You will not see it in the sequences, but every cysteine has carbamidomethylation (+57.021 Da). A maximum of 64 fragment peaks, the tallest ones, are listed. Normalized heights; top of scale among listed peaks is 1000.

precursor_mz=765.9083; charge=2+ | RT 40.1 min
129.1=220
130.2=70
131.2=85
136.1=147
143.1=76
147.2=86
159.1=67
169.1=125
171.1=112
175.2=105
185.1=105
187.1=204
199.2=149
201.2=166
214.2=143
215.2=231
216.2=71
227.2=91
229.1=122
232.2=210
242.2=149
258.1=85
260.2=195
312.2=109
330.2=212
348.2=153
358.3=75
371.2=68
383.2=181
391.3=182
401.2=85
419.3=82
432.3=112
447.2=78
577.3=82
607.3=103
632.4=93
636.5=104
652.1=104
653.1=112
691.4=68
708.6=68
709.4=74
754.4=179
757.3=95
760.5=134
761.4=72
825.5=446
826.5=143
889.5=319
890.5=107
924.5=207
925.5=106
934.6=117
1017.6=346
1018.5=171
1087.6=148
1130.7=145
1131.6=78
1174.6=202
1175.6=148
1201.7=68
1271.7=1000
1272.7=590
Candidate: DLTALKEQAEGVTR
Reliability: firm
Modified residues: none | Molecular formula: C64H111N19O24 | Mass error: -1.9 ppm | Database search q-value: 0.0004 | Species: Exaiptasia diaphana | Observed mass: 1529.802 Da | Order not fixed by the main ion series: A9-E10, G11-T13
Ion assignments: 1017.6 y9; 889.5 y8; 330.2 b3; 383.2 b4-H2O; 754.4 b7-NH3; 1018.5 y9 13C; 201.2 a2; 1130.7 y10; 760.5 y7; 229.1 b2; 432.3 y4; 312.2 b3-H2O; 890.5 y8 13C; 175.2 y1; 652.1 y12²⁺; 757.3 prec-H2O²⁺; 632.4 y6; 401.2 b4; 258.1 y2-H2O; 1131.6 y10 13C; 358.3 y3-NH3; 761.4 y7 13C; 1201.7 y11; 708.6 y13²⁺

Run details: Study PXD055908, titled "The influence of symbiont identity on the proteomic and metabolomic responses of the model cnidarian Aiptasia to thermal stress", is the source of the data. organism=Exaiptasia diaphana. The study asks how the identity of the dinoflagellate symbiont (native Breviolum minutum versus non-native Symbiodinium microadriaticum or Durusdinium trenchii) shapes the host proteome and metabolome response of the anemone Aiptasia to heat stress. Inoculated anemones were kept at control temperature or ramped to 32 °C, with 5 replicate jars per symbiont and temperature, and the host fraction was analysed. Recorded for this sample: material: host tissue fraction (symbionts removed). Digestion protease: trypsin. Instrument used: Orbitrap Fusion Lumos. Fragmentation used: HCD. Expect fragment mass errors of up to 0.5 m/z.